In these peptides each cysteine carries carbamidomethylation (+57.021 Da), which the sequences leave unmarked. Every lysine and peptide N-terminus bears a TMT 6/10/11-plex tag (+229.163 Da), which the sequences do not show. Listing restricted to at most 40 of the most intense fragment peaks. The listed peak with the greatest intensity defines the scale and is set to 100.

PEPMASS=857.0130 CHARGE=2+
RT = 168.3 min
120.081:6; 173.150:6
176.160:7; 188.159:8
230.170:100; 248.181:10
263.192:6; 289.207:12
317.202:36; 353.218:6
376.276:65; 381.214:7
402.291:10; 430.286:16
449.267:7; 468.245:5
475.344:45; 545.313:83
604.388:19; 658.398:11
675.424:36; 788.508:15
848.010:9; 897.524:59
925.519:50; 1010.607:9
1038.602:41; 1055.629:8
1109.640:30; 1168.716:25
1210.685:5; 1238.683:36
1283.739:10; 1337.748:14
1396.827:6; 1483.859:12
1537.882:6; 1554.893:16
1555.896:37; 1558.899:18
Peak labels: y1 at 376.28; y2 at 475.34; y3 at 604.39; y4 at 675.42; y5 at 788.51; y8 at 1055.63; y9 at 1168.72; y10 at 1283.74; y11 at 1396.83; b1 at 317.20; b2 at 430.29; b3 at 545.31; b4 at 658.40; b7 at 925.52; b8 at 1038.60; b9 at 1109.64; b10 at 1238.68; b11 at 1337.75; a1 at 289.21; a2 at 402.29; a7 at 897.52; a8 at 1010.61; a10 at 1210.69; prec-H2O++ at 848.01; LD[-18.0106]GI internal at 381.21; intact tag at 230.17
Candidates:
1) SLDLD[-18.0106]GIIAEVK: 85%
Mods: dehydration on D5
Molecular formula: C72[13C]8H135N15[15N]2O23
Precursor error: -0.7 ppm
Intensity explained: 83%
Backbone bonds with an ion: 9 of 11
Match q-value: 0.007
Neutral mass: 1712.011 Da

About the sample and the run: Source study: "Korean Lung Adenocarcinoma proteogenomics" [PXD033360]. Origin (species): Homo sapiens. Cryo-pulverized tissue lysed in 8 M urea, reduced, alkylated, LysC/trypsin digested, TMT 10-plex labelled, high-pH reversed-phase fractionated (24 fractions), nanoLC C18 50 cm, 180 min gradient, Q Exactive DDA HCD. Experimental condition: material: lung tissue; clinical group: never-smoker lung adenocarcinoma without EGFR or ALK alteration; extract: tryptic peptides, high-pH reversed-phase fraction, global proteome; fraction: 7. The digest was prepared with trypsin. Measured on Q Exactive (HCD).